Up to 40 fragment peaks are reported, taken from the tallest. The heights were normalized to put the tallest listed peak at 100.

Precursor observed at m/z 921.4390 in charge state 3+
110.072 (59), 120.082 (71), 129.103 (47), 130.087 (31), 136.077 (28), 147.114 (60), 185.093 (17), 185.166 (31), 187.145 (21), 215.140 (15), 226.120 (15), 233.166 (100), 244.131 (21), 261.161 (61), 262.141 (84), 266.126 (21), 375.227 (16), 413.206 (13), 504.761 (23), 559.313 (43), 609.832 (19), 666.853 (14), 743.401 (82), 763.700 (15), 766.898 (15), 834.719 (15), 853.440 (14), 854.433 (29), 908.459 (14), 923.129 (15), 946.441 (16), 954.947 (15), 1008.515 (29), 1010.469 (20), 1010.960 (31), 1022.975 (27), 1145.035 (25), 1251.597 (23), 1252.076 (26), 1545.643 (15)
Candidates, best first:
- FIVDGWHEMDAENPLHQPSPSLN[+0.9840]K (0.99)
Calculated mass: 2761.2806 Da
Mass error: +5.3 ppm
Share of listed intensity explained: 80%
Protein match: Hydroxyacyl-coenzyme A dehydrogenase, mitochondrial (HADH, Q16836)
Residues: 272-295
Observed mass: 2761.295 Da
Order taken from the database: F1-I2, V3-W6, H7-D10, A11-E12, P14-L15, P18-S19, P20-S21
What each peak is: 233.17 (a2), 262.14 (y2), 743.40 (y7), 120.08 (Imm-F), 261.16 (b2), 147.11 (y1), 110.07 (Imm-H), 129.10 (y1-H2O), 559.31 (y5), 130.09 (y1-NH3), 854.43 (y8-NH3), 1008.52 (y9), 1022.98 (y18 2+), 1251.60 (y22 2+), 504.76 (y9 2+), 244.13 (y2-H2O), 266.13 (internal HQ), 1010.47 (b17 2+), 609.83 (y11 2+), 185.09 (internal PS), 946.44 (b16 2+), 375.23 (y3), 766.90 (y14 2+), 834.72 (y22 3+), 226.12 (internal QP), 666.85 (y12 2+), 853.44 (y8-H2O), 413.21 (internal PSLN[+0.9840])

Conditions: The sample analysed here came from Homo sapiens. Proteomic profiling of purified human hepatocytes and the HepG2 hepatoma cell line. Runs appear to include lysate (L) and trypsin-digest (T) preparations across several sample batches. Sample conditions: method: Q Exactive, LC-MS/MS. The protease used was trypsin. Ion dissociation was performed by HCD.